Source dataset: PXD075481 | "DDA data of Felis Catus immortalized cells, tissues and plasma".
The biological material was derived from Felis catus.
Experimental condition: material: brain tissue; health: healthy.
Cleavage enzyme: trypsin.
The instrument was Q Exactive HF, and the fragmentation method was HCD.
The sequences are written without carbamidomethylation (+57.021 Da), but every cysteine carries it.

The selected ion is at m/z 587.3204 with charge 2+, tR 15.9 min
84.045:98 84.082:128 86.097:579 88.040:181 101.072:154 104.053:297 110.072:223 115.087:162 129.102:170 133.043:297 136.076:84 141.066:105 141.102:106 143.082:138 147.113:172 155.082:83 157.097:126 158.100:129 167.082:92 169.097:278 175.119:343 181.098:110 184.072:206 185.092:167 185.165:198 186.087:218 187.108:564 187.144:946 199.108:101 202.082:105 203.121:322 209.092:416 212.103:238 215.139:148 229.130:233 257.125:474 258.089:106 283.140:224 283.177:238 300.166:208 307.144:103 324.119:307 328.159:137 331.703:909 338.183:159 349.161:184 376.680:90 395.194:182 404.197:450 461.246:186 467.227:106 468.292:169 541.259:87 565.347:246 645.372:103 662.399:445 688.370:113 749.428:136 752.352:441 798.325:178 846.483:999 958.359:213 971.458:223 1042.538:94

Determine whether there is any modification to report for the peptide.
No reportable modification.

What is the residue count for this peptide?
It has 13 residues.

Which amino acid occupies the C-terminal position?
Arginine (R).

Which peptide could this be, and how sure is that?
  AAGGAPSPPPPVR (99%)

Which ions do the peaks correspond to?
175.119: y1+; 468.292: y4+; 565.347: y5+; 662.399: y6+; 331.703: y6++; 749.428: y7+; 846.483: y8+; 143.082: b2+; 257.125: b4+; 328.159: b5+; 645.372: y6-NH3+; 115.087: a2+; 229.130: a4+; 300.166: a5+; 186.087: int AGG; 283.140: int GGAP